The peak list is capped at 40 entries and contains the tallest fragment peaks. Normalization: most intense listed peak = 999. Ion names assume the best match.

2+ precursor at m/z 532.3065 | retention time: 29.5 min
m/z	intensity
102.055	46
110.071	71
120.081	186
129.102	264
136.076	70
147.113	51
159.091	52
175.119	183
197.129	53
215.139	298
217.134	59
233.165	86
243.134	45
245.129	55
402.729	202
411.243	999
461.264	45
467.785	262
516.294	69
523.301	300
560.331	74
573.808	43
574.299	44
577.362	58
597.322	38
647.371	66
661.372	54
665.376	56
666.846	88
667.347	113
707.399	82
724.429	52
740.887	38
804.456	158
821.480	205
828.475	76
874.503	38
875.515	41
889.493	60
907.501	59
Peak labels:
ion	m/z
a1	102.055
immonium F	120.081
y1	175.119
a2	215.139
int. PF-CO	217.134
b2	243.134
int. PF	245.129
y6-NH3²⁺	402.729
y6²⁺	411.243
y3-NH3	461.264
y7²⁺	467.785
precursor-H2O²⁺	523.301
y4-NH3	560.331
y4	577.362
int. PFVFR	647.371
y5-NH3	707.399
y5	724.429
y6-NH3	804.456
y6	821.480
b7	889.493
Best hit: ELPFVFRR
Confidence: 0.99
Mods: none | Molecular formula: C51H78N14O11 | Precursor error: +0.9 ppm | Bonds covered: 5 of 7 | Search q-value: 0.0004 | Protein match: AsmA-like C-terminal domain-containing protein (Amuc_1639, B2UM15) | Protein positions: 179-186 | Protein's organism: Akkermansia muciniphila | Neutral mass: 1062.598 Da | Order not shown by the fragments: V5-R7

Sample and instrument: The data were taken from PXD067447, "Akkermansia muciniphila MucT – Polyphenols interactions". The sample was sourced from Akkermansia muciniphila ATCC BAA-835. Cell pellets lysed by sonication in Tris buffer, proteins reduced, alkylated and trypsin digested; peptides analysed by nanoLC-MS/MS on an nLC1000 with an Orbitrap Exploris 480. Enzyme used for proteolysis: trypsin. MS instrument: Orbitrap Exploris 480 | fragmentation: HCD.